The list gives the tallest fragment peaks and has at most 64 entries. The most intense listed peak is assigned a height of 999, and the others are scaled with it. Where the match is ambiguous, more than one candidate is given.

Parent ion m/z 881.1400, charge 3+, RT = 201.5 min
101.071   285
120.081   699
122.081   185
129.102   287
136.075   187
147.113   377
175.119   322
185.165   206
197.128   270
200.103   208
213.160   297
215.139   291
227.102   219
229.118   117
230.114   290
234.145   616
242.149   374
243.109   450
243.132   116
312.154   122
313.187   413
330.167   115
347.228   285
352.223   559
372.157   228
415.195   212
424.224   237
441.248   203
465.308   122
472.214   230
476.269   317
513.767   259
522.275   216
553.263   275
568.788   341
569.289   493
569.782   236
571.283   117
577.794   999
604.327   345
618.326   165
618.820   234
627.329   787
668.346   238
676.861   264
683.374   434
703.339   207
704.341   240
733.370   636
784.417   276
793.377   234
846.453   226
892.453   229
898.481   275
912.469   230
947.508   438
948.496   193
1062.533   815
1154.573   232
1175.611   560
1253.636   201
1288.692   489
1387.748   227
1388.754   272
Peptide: QALQELTQNQVVLLDTLEQEISK selected as M+1
Est. probability: 0.90
Next best: none close
Chemical formula: C114H194N30O41; Share of listed intensity explained: 58%; Bonds covered: 19 of 22; Observed mass: 2640.398 Da (M+1 peak); Order not shown by the fragments: Q1-A2, E5-L6, N9-Q10
Fragment matches: a1 (101.07); y1-H2O (129.10); y1 (147.11); internal VL-CO (185.17); internal LT-H2O (197.13); b2 (200.10); internal VL (213.16); internal LT (215.14); internal LD (229.12); internal TQ (230.11); y2 (234.15); internal LQ (242.15); internal QN (243.11); internal EL (243.13); internal LDT-H2O (312.15); b3 (313.19); internal LDT (330.17); y3 (347.23); b4-NH3 (424.22); b4 (441.25); internal TQNQ (472.21); y4 (476.27); b5-NH3 (553.26); y5 (604.33); b6 (683.37); y6 (733.37); b7 (784.42); y7 (846.45); b8 (912.47); y8 (947.51); y9 (1062.53); b10 (1154.57); y10 (1175.61); b11 (1253.64); y11 (1288.69); y12 (1387.75); y12 13C (1388.75)

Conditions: In terms of species, the sample is from Homo sapiens. Recorded for this sample: material: prostate tissue, formalin-fixed paraffin-embedded; method: Super-SILAC spike-in standard, SAX fractionation, Q Exactive; extract: whole cell protein extract, FASP digest. Proteins were proteolysed with trypsin. Fragmentation used: HCD.